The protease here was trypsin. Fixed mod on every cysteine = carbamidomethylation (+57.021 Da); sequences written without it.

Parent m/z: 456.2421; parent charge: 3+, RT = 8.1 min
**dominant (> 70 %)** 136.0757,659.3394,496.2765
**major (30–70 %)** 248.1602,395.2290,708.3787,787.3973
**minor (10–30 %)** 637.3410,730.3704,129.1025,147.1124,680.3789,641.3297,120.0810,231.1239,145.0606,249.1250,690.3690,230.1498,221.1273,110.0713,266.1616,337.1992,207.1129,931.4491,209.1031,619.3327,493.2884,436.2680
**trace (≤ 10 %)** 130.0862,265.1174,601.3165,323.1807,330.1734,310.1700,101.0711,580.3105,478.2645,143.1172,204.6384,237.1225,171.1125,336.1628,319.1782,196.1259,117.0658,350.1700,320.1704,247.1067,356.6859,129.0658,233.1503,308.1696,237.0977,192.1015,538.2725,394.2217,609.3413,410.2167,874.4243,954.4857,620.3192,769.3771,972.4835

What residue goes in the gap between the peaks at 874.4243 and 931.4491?
The match is glycine (G): gap 57.0248, residue mass 57.0215.

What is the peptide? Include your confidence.
KHAVGSGAYTFTK (99%)

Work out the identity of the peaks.
101.07 internal-GA-CO
110.07 imm H
117.07 internal-GS-CO
120.08 imm F
129.07 internal-GA
129.10 y1-H2O
130.09 y1-NH3
136.08 imm Y
143.12 internal-AV-CO
145.06 internal-GS
147.11 y1
171.11 internal-AV
209.10 internal-HA
221.13 internal-TF-CO
230.15 y2-H2O
237.12 internal-YT-CO
247.11 internal-YT-H2O
248.16 y2
249.13 internal-TF
265.12 internal-YT
266.16 b2
308.17 internal-HAV
310.17 b7-H2O++
319.18 b7++
320.17 b3-NH3
330.17 y5++
337.20 b3
350.17 internal-TFT
356.69 y6-H2O++
395.23 y3
436.27 b4
478.26 y4-H2O
493.29 b5
496.28 y4
619.33 b7-H2O
620.32 b7-NH3
637.34 b7
641.33 y5-H2O
659.34 y5
680.38 a8
690.37 b8-H2O
708.38 b8
730.37 y6
787.40 y7
874.42 y8
931.45 y9
954.49 b10-H2O
972.48 b10

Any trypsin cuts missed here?
n = 1; after K1.

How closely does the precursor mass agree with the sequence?
m/z calculated: 456.2420. Resulting error: +0.3 ppm.

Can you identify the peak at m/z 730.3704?
Ion y6 is the peak at m/z 730.3704: the last 6 residues (AYTFTK), charge 1+.

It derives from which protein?
Protein BCP1 (SMACR_04793, A0A8S9A6D5), residues 212 to 224.